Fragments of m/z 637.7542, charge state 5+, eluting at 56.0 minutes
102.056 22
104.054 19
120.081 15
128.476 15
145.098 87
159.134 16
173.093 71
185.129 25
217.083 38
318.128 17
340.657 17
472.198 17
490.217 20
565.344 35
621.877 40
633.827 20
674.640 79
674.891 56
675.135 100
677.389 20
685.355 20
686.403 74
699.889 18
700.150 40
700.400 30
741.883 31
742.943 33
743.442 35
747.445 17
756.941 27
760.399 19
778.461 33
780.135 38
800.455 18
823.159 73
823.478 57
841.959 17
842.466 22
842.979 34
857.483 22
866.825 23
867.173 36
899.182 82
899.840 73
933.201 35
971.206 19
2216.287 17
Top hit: TATDTPMEVARTLLEALEITERLAKIGNK
Assignment confidence: high
Modified residues: none
Formula: C137H238N38O46S
Mass error: +5.4 ppm
Share of listed intensity explained: 53%
Bond coverage: 12 of 28
Precursor neutral mass: 3183.735 Da
Peak labels: {"102.06": "imm. E", "104.05": "imm. M", "145.10": "a2", "173.09": "b2", "185.13": "internal-AL", "217.08": "internal-TD", "472.20": "b5-H2O", "490.22": "b5", "565.34": "y10++", "621.88": "y11++", "677.39": "y12-H2O++", "685.36": "b13-H2O++", "686.40": "y12++", "741.88": "b14-H2O++", "742.94": "y13++", "743.44": "y13++ isotope", "778.46": "y14++", "780.14": "y21+++", "823.16": "y22+++", "842.98": "y15++", "866.83": "y23+++", "899.18": "y24+++", "971.21": "y26+++"}

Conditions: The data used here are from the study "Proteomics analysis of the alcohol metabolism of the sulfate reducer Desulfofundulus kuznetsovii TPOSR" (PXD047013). The sample material stems from Desulfofundulus sp. TPOSR. The proteins underwent trypsin digestion. Spectra from Orbitrap Exploris 480, fragmentation method HCD.